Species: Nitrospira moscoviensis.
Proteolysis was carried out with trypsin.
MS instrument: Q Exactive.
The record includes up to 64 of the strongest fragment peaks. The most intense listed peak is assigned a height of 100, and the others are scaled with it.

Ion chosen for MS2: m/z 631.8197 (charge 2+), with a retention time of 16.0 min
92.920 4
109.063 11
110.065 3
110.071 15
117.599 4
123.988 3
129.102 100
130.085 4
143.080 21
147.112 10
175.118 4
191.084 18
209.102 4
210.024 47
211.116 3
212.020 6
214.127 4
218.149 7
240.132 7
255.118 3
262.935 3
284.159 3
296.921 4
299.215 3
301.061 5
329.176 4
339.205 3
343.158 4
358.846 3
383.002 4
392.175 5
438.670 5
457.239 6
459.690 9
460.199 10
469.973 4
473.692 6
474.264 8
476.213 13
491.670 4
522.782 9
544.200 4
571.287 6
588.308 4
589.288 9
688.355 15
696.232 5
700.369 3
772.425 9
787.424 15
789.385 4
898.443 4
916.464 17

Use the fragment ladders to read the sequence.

The neutral mass of the precursor (m/z 631.8197, 2+) is 1261.625 Da.

y ladder, read from the C-terminal end, beginning with water plus a proton (19.018):
y1 147.112: +128.094 = K
y2 218.149: +71.037 = A
y4 474.264: +256.115 = tentatively Q + Q
y5 589.288: +115.024 = D
y6 688.355: +99.067 = V
y7 787.424: +99.069 = V
y8 916.464: +129.040 = E
Step from the last y ion to MH+: 346.17 = an open gap

Here is the b series, read from the N-terminus and starting from a proton (1.007):
b? 476.213: +475.206 = an open gap
b? 789.385: +313.172 = an open gap

From these steps alone: [346.17]EVVD[256.115]AK.

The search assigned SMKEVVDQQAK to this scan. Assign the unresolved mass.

- SMK: calculated 346.167, observed 346.17
- QQ: calculated 256.117, observed 256.115
Whole peptide: calculated 1261.634 Da, measured 1261.625.

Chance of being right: 0.99
Peak identities: 129.102 y1-H2O, 130.085 y1-NH3, 147.112 y1, 191.084 a2, 218.149 y2, 329.176 y3-NH3, 343.158 VDQ internal, 457.239 y4-NH3, 474.264 y4, 476.213 b4, 522.782 y9^2+, 571.287 y5-H2O, 588.308 y10^2+, 589.288 y5, 688.355 y6, 787.424 y7, 789.385 b7, 898.443 y8-H2O, 916.464 y8